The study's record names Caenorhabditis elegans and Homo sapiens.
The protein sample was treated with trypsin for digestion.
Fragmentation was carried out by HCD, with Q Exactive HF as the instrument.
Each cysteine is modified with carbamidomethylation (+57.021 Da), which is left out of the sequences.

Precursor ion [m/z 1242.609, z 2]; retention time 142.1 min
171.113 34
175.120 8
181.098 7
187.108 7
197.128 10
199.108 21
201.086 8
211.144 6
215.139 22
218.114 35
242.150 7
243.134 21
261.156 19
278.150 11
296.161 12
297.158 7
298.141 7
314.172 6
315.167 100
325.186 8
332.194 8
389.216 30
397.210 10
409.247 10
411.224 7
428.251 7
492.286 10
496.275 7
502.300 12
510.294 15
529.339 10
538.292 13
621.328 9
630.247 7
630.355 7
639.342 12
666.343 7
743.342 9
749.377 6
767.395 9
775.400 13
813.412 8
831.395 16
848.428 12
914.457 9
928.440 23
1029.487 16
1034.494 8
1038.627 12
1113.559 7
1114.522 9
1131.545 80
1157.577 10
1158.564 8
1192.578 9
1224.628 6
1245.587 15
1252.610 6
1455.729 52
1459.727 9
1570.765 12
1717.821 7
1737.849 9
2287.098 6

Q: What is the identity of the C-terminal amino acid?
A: K = lysine.

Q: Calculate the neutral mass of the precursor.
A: In daltons, 2483.203, from (m/z − 1.00728) × 2.

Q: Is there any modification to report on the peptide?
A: Yes, the peptide has dioxidation on W16.

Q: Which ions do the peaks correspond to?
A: 171.113 is a2 | 181.098 is b2-H2O | 187.108 is y2-NH3 | 197.128 is int(TL-H2O) | 199.108 is b2 | 211.144 is int(PL) | 215.139 is int(TL) | 242.150 is int(QL) | 243.134 is int(LE) | 261.156 is y3 | 278.150 is b3-H2O | 296.161 is b3 | 315.167 is y4-NH3 | 325.186 is int(PLN) | 332.194 is y4 | 389.216 is y5 | 397.210 is b4 | 409.247 is int(PPTL) | 492.286 is b5-H2O | 502.300 is y6 | 510.294 is b5 | 538.292 is int(PPTLE) | 621.328 is b6-H2O | 630.355 is y7 | 639.342 is b6 | 666.343 is int(PPTLEQ) | 743.342 is int(PGEW[+31.9898]QL) | 749.377 is b7-H2O | 767.395 is b7 | 831.395 is y8-NH3 | 848.428 is y8 | 914.457 is b8 | 1029.487 is b9 | 1034.494 is y10 | 1114.522 is y11-NH3 | 1131.545 is y11 | 1245.587 is y12 | 1455.729 is y14 | 1570.765 is y15 | 1717.821 is y16

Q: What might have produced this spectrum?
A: TPPTLEQFDPLNPGEW[+31.9898]QLGAGGK (highly likely, 90%)

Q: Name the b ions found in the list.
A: b2, b3, b4, b5, b6, b7, b8 and b9.

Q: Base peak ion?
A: That's y4-NH3 at m/z 315.167, in other words the last 4 residues (AGGK), charge 1+ after loss of ammonia.

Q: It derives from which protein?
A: KASH (Klarsicht/ANC-1/Syne Homology) Domain Protein (kdp-1, Q95PZ1, Caenorhabditis elegans), residues 31 to 53.

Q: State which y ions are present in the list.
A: y3, y4, y5, y6, y7, y8, y10, y11, y12, y14, y15 and y16.